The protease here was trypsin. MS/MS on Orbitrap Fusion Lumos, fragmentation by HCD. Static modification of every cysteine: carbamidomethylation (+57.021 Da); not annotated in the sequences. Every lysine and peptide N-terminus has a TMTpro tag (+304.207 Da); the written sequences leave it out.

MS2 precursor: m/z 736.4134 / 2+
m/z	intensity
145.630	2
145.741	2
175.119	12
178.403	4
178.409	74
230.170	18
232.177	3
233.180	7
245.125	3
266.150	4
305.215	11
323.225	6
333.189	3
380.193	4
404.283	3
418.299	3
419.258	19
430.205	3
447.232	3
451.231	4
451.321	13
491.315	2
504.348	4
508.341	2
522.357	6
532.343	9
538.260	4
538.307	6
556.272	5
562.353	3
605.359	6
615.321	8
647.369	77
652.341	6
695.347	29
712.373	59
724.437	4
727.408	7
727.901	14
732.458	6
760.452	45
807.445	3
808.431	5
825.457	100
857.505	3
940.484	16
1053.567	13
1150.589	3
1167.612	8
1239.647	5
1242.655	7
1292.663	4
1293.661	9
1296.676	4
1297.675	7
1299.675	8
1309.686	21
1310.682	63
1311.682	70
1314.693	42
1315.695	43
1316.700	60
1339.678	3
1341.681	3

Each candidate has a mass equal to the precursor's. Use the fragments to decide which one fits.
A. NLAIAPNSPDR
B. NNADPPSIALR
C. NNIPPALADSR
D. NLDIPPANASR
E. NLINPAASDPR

D
b and y ions matched to peaks: 5 for A, 3 for B, 3 for C, 13 for D and 5 for E.

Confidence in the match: 0.99
Fragment ions: y1 175.119 | y3 333.189 | y4 447.232 | y6 615.321 | y7 712.373 | y8 825.457 | y9 940.484 | y10 1053.567 | b1 419.258 | b2 532.343 | b3 647.369 | b4 760.452 | b5 857.505 | y2-NH3 245.125 | y4-NH3 430.205 | y7-NH3 695.347 | y8-H2O 807.445 | y8-NH3 808.431 | a2 504.348 | a4 732.458 | p-H2O²⁺ 727.408 | p-NH3²⁺ 727.901 | int(PPA) 266.150 | int(PPAN) 380.193 | int(PPANA) 451.231 | int(PPANAS) 538.260 | cleaved tag 305.215